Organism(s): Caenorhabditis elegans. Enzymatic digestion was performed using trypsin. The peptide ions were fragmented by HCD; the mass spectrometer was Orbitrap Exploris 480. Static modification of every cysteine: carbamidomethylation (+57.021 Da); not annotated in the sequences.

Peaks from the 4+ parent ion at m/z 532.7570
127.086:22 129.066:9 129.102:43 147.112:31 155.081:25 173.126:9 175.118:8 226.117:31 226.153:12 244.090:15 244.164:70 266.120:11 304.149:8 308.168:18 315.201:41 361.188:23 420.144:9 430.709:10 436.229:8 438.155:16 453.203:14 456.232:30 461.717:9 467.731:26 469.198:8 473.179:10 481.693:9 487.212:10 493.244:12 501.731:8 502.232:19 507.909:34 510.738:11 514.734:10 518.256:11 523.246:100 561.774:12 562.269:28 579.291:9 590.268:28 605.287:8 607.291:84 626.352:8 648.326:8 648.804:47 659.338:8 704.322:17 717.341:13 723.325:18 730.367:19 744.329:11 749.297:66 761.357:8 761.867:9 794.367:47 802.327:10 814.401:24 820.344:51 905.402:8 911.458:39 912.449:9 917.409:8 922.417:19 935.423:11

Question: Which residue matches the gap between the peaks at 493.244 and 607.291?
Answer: The observed gap, 114.047, agrees with the residue mass of asparagine (N), 114.043.

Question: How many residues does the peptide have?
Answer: 20 residues.

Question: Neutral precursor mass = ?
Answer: 2126.999 Da, i.e. (m/z − 1.00728) × 4.

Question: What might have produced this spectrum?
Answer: VAHQGNPQSSSLQADM[Oxidation]DAKK (0.99)

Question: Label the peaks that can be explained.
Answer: 147.112 -> y1; 723.325 -> y6; 794.367 -> y7; 922.417 -> y8; 461.717 -> y8 2+; 518.256 -> y9 2+; 561.774 -> y10 2+; 605.287 -> y11 2+; 648.804 -> y12 2+; 761.357 -> y14 2+; 507.909 -> y14 3+; 308.168 -> b3; 436.229 -> b4; 493.244 -> b5; 607.291 -> b6; 304.149 -> b6 2+; 129.102 -> y1-H2O; 730.367 -> y7-CH4SO; 905.402 -> y8-NH3; 453.203 -> y8-NH3 2+; 704.322 -> y13-NH3 2+; 590.268 -> b6-NH3; 814.401 -> b8-H2O; 579.291 -> a6; 487.212 -> internal PQSSS

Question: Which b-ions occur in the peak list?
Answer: b3, b4, b5 and b6.

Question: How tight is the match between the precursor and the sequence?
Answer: m/z (calc) = 532.7576; error = -1.2 ppm.

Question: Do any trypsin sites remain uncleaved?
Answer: Number missed: 1, directly after K19.

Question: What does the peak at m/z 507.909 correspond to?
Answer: The peak at m/z 507.909 is assigned to y14 3+, which represents the last 14 residues (PQSSSLQADMDAKK), charge 3+.